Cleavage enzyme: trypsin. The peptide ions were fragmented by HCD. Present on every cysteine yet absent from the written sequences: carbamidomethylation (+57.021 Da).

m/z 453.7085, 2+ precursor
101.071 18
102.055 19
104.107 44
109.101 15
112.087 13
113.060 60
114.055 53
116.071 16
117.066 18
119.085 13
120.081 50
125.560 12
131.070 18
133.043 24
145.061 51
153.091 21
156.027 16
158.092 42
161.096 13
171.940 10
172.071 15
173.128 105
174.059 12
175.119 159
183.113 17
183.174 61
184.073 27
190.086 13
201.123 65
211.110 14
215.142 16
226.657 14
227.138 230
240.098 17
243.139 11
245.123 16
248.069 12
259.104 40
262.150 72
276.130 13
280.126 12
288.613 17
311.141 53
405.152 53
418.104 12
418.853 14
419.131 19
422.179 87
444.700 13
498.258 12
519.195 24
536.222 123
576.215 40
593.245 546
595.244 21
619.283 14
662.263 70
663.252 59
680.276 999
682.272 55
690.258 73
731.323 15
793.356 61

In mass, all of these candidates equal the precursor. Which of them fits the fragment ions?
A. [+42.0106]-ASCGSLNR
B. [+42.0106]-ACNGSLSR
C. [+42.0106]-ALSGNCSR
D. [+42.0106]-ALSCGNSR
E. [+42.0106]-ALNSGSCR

It is C, [+42.0106]-ALSGNCSR. The counts of b and y ions that match are 3 for A, 4 for B, 9 for C, 7 for D and 6 for E.

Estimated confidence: 0.99
Fragment assignments: 112.087 = immonium R-NH3; 114.055 = b1; 117.066 = int SG-CO; 133.043 = immonium C(cam); 145.061 = int SG; 158.092 = y1-NH3; 172.071 = int GN; 173.128 = int LS-CO; 175.119 = y1; 183.113 = int LS-H2O; 201.123 = int LS; 227.138 = b2; 245.123 = y2-NH3; 248.069 = int CS; 259.104 = int SGN; 262.150 = y2; 288.613 = y5-NH3++; 405.152 = y3-NH3; 419.131 = int SGNC; 422.179 = y3; 444.700 = precursor-H2O++; 519.195 = y4-NH3; 536.222 = y4; 576.215 = y5-NH3; 593.245 = y5; 662.263 = y6-H2O; 663.252 = y6-NH3; 680.276 = y6; 793.356 = y7